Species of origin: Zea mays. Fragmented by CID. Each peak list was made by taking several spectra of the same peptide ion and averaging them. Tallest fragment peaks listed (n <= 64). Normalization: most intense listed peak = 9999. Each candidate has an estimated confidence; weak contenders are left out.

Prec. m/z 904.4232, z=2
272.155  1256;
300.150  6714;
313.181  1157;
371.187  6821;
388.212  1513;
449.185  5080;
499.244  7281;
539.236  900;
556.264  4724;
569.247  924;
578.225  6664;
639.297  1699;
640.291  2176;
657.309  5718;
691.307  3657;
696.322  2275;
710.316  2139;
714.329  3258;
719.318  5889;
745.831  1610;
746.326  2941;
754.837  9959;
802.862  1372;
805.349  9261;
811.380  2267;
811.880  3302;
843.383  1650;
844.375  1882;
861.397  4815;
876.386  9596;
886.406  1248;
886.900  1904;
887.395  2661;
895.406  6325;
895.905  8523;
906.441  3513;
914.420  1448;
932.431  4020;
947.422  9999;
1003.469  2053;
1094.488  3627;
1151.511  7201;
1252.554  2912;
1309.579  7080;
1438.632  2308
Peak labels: 449.185: y3 +C(cam)NR; 578.225: y4 +E; 691.307: y5 +L; 805.349: y6 +N; 876.386: y7 +A; 947.422: y8 +A; 1094.488: y9 +F; 1151.511: y10 +G; 1252.554: y11 +T; 1309.579: y12 +G; 719.318: y13^2 +Q; 754.837: y14^2 +A; 811.380: y15^2 +I; 300.150: b3 +DAI; 371.187: b4 +A; 499.244: b5 +Q; 556.264: b6 +G; 657.309: b7 +T; 714.329: b8 +G; 861.397: b9 +F; 932.431: b10 +A; 1003.469: b11 +A; 710.316: y13-18^2; 745.831: y14-18^2; 746.326: y14-17^2; 802.862: y15-17^2; 539.236: b6-17; 639.297: b7-18; 696.322: b8-18; 843.383: b9-18; 844.375: b9-17; 914.420: b10-18; 272.155: a3; 895.406: prec-18^2; 313.181: IAQ internal; 811.880: y15^2 13C; 895.905: prec-18^2 13C
Candidate sequences: {"DAIAQGTGFAANLEC(cam)NR": "99%"}
Mods: carbamidomethylation on C15
Molecular formula: C74H118N24O27S
Calculated monoisotopic mass: 1806.8319 Da
Matched intensity: 91%
Cleavages seen: 13 of 16
Residues whose order the peaks leave open: D1-A2, C15-R17